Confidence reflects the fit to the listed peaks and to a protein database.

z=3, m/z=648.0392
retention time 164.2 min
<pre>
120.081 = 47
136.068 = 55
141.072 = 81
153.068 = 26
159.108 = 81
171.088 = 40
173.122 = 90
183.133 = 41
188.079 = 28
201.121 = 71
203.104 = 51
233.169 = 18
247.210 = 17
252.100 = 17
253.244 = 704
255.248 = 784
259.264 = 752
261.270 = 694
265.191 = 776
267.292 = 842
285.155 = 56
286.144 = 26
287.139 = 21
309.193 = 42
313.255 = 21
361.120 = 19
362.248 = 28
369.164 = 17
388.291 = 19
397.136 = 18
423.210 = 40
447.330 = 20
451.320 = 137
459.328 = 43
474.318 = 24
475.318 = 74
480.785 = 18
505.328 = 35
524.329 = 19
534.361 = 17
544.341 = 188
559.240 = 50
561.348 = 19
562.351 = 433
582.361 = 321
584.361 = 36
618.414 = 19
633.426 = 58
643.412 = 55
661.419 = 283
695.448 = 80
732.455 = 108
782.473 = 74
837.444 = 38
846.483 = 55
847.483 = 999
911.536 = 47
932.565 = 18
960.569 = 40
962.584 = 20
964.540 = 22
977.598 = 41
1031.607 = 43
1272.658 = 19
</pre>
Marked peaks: y1 +K[TMTpro] = 451.320, y2 +M = 582.361, y3 +I = 695.448, y4 +S = 782.473, b2 +[TMTpro]-GL = 475.318, b3 +S = 562.351, b4 +V = 661.419, b5 +A = 732.455, b6 +D = 847.483, b7 +L = 960.569, b8 +A = 1031.607, y6-H2O = 964.540, b3-H2O = 544.341, b4-H2O = 643.412, a2 = 447.330, a3 = 534.361, a4 = 633.426
Call: [TMTpro]-GLSVADLAESIMK[TMTpro]
Posterior probability: 99%
Lower-ranked matches: none
PTMs: a TMTpro tag on the N-terminus and a TMTpro tag on K13 | Chemical formula: C73[13C]14H150N16[15N]4O26S | Calculated mass: 1941.1102 Da | Error: -7.4 ppm | Matched intensity: 33% | Bonds covered: 11 of 12 | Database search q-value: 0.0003 | Measured neutral mass: 1941.096 Da | Peptide ends: one end was not made by the enzyme

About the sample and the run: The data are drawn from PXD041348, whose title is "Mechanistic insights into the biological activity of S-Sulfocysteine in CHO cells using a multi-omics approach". The sample was sourced from Cricetulus griseus. Recorded for this sample: run type: fraction series; strain: CHO-K1 GS; material: cells; extract: tryptic peptides, high pH reversed-phase fraction; fraction: fraction 3. The proteins underwent trypsin digestion. Acquisition instrument: timsTOF Pro.